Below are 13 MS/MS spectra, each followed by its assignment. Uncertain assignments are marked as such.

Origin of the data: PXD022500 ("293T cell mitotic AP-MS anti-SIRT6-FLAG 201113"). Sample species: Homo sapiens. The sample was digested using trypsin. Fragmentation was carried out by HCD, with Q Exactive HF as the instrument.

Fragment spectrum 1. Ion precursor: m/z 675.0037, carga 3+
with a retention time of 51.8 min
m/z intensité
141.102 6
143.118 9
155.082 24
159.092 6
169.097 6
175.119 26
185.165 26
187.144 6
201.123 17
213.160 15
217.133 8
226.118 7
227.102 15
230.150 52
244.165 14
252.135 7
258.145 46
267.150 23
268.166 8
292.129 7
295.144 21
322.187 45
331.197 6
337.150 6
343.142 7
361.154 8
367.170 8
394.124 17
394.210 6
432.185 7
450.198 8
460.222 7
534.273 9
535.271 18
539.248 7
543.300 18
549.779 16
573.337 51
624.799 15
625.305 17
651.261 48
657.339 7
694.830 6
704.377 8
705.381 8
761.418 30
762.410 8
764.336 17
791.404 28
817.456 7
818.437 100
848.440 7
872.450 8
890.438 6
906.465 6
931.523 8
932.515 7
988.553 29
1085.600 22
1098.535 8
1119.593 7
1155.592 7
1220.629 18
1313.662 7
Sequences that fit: {"[Carbamidomethyl]-SIYDDISSPGLGSTPLTSR": "55%", "SIYD[Carbamidomethyl]DISSPGLGSTPLTSR": "5%", "SIYDD[Carbamidomethyl]ISSPGLGSTPLTSR": "5%", "anything else": "35%"}
Assigned peaks, assuming the first: 175.119 (y1); 573.337 (y5); 761.418 (y7); 818.437 (y8); 931.523 (y9); 988.553 (y10); 1085.600 (y11); 543.300 (y11 2+); 258.145 (b2); 651.261 (b5); 1155.592 (y12-NH3); 230.150 (a2); 155.082 (PG internal); 201.123 (IS internal); 268.166 (PGL internal); 394.124 (YDD internal)

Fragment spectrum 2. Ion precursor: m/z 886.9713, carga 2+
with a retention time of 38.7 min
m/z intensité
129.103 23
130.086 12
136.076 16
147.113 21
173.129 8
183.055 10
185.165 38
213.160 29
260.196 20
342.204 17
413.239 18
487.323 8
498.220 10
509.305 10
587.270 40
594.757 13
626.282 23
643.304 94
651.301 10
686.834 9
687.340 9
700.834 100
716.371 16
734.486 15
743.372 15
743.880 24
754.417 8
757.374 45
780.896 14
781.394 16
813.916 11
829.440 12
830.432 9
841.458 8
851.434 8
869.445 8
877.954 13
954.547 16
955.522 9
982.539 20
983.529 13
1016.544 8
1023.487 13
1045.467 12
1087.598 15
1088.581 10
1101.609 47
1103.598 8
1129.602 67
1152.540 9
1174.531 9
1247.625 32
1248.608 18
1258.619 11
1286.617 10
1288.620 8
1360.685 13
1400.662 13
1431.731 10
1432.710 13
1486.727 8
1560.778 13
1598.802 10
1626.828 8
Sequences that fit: {"LVEALC[Carbamidomethyl]AEHQINLIK plus a sodium ion in place of a proton (+21.982 Da), site not determined": "90%"}
Assigned peaks: 147.113 (y1); 260.196 (y2); 487.323 (y4); 1016.544 (y8); 1087.598 (y9); 1247.625 (y10); 1431.731 (y12); 716.371 (y12 2+); 1560.778 (y13); 780.896 (y13 2+); 830.432 (y14 2+); 213.160 (b2); 342.204 (b3); 413.239 (b4); 1045.467 (b9); 587.270 (b10 2+); 1286.617 (b11); 1400.662 (b12); 700.834 (b12 2+); 757.374 (b13 2+); 1626.828 (b14); 813.916 (b14 2+); 129.103 (y1-H2O); 130.086 (y1-NH3); 185.165 (a2); 1258.619 (a11); 781.394 (y13 2+ 13C)

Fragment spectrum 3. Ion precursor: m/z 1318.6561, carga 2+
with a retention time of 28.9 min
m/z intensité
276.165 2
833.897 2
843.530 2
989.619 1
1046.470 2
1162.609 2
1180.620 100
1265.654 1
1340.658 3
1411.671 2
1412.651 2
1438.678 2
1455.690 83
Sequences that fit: unassigned

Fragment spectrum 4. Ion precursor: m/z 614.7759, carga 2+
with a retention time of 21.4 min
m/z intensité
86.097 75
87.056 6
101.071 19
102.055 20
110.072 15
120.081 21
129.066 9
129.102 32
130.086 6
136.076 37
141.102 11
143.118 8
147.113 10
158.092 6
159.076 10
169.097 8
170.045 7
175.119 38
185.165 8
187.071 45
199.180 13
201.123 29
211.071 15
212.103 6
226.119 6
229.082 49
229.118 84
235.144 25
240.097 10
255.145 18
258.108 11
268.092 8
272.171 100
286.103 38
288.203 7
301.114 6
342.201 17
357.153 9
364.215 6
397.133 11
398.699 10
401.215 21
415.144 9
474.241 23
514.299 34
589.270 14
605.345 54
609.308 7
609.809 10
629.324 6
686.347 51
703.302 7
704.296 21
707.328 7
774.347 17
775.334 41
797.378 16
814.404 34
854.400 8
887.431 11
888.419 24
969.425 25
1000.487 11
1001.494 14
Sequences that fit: {"[Formyl]-EAGEQGDIEPR": "70%", "anything else": "30%"}
Assigned peaks: 175.119 (y1); 272.171 (y2); 401.215 (y3); 514.299 (y4); 629.324 (y5); 686.347 (y6); 814.404 (y7); 229.082 (b2); 286.103 (b3); 415.144 (b4); 158.092 (y1-NH3); 255.145 (y2-NH3); 797.378 (y7-NH3); 398.699 (y7-H2O 2+); 211.071 (b2-H2O); 268.092 (b3-H2O); 397.133 (b4-H2O); 258.108 (a3); 129.066 (AG internal); 159.076 (GE-CO internal); 187.071 (GE internal); 201.123 (DI-CO internal); 229.118 (DI internal); 301.114 (QGD internal); 86.097 (immonium L/I); 101.071 (immonium Q); 102.055 (immonium E)

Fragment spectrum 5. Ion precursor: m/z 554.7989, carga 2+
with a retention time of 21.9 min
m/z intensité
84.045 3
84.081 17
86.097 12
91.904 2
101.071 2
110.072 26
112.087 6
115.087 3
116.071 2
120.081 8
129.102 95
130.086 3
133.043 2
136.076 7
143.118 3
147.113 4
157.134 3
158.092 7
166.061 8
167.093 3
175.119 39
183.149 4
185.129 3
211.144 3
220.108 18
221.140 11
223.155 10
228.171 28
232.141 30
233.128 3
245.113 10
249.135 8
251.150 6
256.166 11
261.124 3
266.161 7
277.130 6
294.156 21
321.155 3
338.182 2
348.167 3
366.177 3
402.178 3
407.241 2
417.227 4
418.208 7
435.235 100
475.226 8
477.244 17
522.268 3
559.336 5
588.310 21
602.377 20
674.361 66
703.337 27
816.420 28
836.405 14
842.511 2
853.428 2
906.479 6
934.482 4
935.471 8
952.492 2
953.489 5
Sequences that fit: {"[Carbamidomethyl]-VVFRDPYR": "85%", "anything else": "15%"}
Assigned peaks: 175.119 (y1); 338.182 (y2); 435.235 (y3); 853.428 (y6); 952.492 (y7); 256.166 (b2); 559.336 (b4); 674.361 (b5); 934.482 (b7); 158.092 (y1-NH3); 321.155 (y2-NH3); 417.227 (y3-H2O); 418.208 (y3-NH3); 836.405 (y6-NH3); 935.471 (y7-NH3); 129.102 (a1); 228.171 (a2); 906.479 (a7); 233.128 (PY-CO internal); 261.124 (PY internal); 112.087 (immonium R-NH3); 120.081 (immonium F); 136.076 (immonium Y)

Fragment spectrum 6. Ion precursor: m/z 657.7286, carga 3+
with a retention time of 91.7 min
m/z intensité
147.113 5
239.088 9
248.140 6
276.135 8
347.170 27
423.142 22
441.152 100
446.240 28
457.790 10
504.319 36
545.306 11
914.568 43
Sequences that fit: {"[Carbamidomethyl]-AFAVVASALGIPSLLPFLK": "35%", "anything else": "65%"}
Assigned peaks: 147.113 (y1); 504.319 (y4); 914.568 (y8); 457.790 (y8 2+); 276.135 (b2); 347.170 (b3); 446.240 (b4); 545.306 (b5); 248.140 (a2)

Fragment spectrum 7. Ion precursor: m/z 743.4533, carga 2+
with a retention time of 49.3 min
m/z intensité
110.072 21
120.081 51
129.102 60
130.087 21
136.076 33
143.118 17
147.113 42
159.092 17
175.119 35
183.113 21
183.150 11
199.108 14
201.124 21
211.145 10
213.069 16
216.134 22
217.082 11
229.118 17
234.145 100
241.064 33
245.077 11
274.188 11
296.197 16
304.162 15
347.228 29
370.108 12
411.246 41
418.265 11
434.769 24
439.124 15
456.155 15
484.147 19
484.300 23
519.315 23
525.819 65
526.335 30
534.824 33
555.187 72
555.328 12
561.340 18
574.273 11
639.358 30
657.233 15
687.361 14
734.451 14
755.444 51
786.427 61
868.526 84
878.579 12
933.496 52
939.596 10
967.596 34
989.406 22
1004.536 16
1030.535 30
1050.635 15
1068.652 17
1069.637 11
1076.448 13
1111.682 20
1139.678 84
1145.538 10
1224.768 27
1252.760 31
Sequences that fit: {"IRVE[Carbamidomethyl]SLLVTAISK": "35%", "[Carbamidomethyl]-IRVESLLVTAISK": "10%", "anything else": "55%"}
Assigned peaks, assuming the first: 147.113 (y1); 234.145 (y2); 347.228 (y3); 418.265 (y4); 519.315 (y5); 555.328 (b4); 755.444 (b6); 868.526 (b7); 434.769 (b7 2+); 967.596 (b8); 484.300 (b8 2+); 1068.652 (b9); 534.824 (b9 2+); 1139.678 (b10); 1252.760 (b11); 129.102 (y1-H2O); 130.087 (y1-NH3); 216.134 (y2-H2O); 1050.635 (b9-H2O); 525.819 (b9-H2O 2+); 561.340 (b10-H2O 2+); 939.596 (a8); 1111.682 (a10); 1224.768 (a11); 734.451 (precursor-H2O 2+); 183.113 (SL-H2O internal); 201.124 (SL internal)

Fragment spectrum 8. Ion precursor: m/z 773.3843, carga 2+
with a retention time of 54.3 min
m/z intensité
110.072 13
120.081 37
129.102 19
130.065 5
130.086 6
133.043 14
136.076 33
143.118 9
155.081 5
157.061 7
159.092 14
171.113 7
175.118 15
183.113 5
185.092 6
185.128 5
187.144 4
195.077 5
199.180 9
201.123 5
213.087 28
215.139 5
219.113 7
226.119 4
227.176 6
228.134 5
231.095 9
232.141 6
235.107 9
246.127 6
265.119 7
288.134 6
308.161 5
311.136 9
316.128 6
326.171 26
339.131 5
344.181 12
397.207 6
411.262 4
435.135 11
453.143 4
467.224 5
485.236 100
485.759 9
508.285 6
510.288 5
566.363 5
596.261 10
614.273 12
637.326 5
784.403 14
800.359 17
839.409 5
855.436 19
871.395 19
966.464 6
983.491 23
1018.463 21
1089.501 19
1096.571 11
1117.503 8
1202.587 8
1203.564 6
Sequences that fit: {"ETIIAFAWEPN[Ammonia-loss]GSK": "70%", "anything else": "30%"}
Assigned peaks: 485.236 (y5); 614.273 (y6); 800.359 (y7); 871.395 (y8); 1018.463 (y9); 1089.501 (y10); 1202.587 (y11); 231.095 (b2); 344.181 (b3); 129.102 (y1-H2O); 130.086 (y1-NH3); 467.224 (y5-H2O); 213.087 (b2-H2O); 326.171 (b3-H2O); 510.288 (b5-H2O); 185.128 (IA internal); 187.144 (TI-CO internal); 195.077 (PN[Ammonia-loss] internal); 199.180 (II-CO internal); 215.139 (TI internal); 219.113 (AF internal); 227.176 (II internal); 288.134 (WE-CO internal); 316.128 (WE internal); 339.131 (PN[Ammonia-loss]GS internal); 120.081 (immonium F); 159.092 (immonium W)

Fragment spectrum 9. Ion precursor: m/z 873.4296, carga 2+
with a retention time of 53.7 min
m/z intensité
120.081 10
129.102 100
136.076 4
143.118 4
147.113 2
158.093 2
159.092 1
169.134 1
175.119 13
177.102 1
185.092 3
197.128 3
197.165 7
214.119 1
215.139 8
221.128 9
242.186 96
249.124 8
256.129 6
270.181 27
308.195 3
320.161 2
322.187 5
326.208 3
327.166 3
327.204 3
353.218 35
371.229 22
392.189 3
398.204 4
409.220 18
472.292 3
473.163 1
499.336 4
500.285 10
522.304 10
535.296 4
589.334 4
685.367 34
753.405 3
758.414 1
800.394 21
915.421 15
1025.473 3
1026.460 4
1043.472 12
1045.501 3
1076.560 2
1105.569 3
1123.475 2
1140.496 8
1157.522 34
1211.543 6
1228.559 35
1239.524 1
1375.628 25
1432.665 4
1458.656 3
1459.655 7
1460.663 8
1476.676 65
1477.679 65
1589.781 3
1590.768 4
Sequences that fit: {"[Carbamidomethyl]-VITFANQDDYISFR": "55%", "anything else": "45%"}
Assigned peaks: 175.119 (y1); 322.187 (y2); 409.220 (y3); 522.304 (y4); 685.367 (y5); 800.394 (y6); 915.421 (y7); 1043.472 (y8); 1157.522 (y9); 1228.559 (y10); 1375.628 (y11); 1476.676 (y12); 270.181 (b2); 371.229 (b3); 589.334 (b5); 158.093 (y1-NH3); 392.189 (y3-NH3); 1025.473 (y8-H2O); 1026.460 (y8-NH3); 1140.496 (y9-NH3); 1211.543 (y10-NH3); 1458.656 (y12-H2O); 1459.655 (y12-NH3); 353.218 (b3-H2O); 500.285 (b4-H2O); 129.102 (a1); 242.186 (a2); 197.128 (IT-H2O internal); 215.139 (IT internal); 221.128 (TF-CO internal); 249.124 (TF internal); 320.161 (TFA internal); 473.163 (NQDD internal); 120.081 (immonium F); 136.076 (immonium Y); 1460.663 (y12-NH3 13C); 1477.679 (y12 13C)

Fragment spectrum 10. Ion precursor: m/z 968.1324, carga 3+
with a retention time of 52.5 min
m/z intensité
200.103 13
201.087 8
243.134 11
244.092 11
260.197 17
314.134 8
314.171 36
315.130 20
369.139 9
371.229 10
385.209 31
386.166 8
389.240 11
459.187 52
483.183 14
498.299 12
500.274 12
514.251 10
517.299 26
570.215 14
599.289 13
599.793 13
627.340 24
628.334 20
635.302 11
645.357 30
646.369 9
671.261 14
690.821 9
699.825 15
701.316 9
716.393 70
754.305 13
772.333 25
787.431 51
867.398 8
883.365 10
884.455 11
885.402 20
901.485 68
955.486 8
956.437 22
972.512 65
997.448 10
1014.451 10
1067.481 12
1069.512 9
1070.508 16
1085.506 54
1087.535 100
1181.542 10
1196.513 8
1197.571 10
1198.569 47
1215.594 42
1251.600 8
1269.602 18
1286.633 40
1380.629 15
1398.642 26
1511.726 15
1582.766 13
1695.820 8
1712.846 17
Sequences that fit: no reliable match

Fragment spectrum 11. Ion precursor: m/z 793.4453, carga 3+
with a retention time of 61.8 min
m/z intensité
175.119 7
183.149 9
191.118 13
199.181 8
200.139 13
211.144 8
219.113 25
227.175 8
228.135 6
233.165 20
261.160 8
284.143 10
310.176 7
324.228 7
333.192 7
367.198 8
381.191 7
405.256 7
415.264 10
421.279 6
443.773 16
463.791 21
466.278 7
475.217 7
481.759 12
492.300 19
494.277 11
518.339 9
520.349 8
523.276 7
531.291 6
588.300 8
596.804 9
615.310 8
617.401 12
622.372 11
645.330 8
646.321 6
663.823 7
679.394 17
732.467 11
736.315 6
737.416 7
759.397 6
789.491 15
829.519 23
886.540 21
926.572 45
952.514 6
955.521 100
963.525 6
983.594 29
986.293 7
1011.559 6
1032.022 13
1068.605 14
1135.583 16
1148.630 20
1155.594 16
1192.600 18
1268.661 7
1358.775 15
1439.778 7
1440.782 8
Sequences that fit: {"LFPPWIK[Carbamidomethyl]PADTEPPPLLVYK": "25%", "[Carbamidomethyl]-LFPPWIKPADTEPPPLLVYK": "10%", "anything else": "65%"}
Assigned peaks, assuming the first: 310.176 (y2); 732.467 (y6); 829.519 (y7); 415.264 (y7 2+); 926.572 (y8); 463.791 (y8 2+); 1439.778 (y13); 261.160 (b2); 233.165 (a2); 1440.782 (y13 13C)

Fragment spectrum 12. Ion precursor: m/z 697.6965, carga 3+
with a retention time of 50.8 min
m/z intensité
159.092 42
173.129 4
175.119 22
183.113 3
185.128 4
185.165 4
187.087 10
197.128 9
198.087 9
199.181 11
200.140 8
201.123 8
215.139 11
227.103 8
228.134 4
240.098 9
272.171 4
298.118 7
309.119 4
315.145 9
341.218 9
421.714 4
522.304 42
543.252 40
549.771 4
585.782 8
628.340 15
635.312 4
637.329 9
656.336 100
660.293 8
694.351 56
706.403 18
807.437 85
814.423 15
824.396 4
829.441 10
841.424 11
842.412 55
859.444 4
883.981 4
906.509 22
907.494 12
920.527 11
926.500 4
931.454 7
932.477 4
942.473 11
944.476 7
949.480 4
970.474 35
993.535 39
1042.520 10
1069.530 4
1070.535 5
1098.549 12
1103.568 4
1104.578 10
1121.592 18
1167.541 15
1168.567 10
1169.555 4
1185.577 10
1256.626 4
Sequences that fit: {"[Carbamidomethyl]-RAEEIWQQSVIGDYLAR": "55%", "RAE[Carbamidomethyl]EIWQQSVIGDYLAR": "10%", "RAEE[Carbamidomethyl]IWQQSVIGDYLAR": "10%", "anything else": "25%"}
Assigned peaks, assuming the first: 175.119 (y1); 522.304 (y4); 637.329 (y5); 694.351 (y6); 807.437 (y7); 906.509 (y8); 993.535 (y9); 1121.592 (y10); 543.252 (b4); 656.336 (b5); 842.412 (b6); 421.714 (b6 2+); 970.474 (b7); 549.771 (b8 2+); 1185.577 (b9); 1104.578 (y10-NH3); 628.340 (a5); 814.423 (a6); 185.128 (LA internal); 315.145 (WQ internal); 159.092 (immonium W)

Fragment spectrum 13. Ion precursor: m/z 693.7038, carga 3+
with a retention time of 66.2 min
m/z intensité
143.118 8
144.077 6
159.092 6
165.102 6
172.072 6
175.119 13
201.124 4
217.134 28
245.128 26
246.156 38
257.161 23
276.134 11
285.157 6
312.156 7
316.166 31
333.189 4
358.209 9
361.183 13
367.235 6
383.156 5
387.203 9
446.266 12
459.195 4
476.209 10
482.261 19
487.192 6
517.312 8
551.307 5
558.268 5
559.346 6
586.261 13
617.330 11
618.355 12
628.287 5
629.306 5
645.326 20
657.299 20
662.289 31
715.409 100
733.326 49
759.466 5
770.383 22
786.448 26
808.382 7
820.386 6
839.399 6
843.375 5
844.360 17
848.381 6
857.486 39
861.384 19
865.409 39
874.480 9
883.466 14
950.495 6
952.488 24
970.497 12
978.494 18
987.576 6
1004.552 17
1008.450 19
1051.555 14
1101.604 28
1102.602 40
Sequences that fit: {"[Carbamidomethyl]-LPVDYYGIPFAAPTALASR": "70%", "anything else": "30%"}
Assigned peaks: 175.119 (y1); 333.189 (y3); 446.266 (y4); 517.312 (y5); 618.355 (y6); 715.409 (y7); 358.209 (y7 2+); 786.448 (y8); 857.486 (y9); 1004.552 (y10); 1101.604 (y11); 551.307 (y11 2+); 367.235 (b3); 482.261 (b4); 645.326 (b5); 808.382 (b6); 865.409 (b7); 978.494 (b8); 245.128 (y2-NH3); 316.166 (y3-NH3); 143.118 (a1); 617.330 (a5); 950.495 (a8); 312.156 (PVD internal); 387.203 (PFAA internal)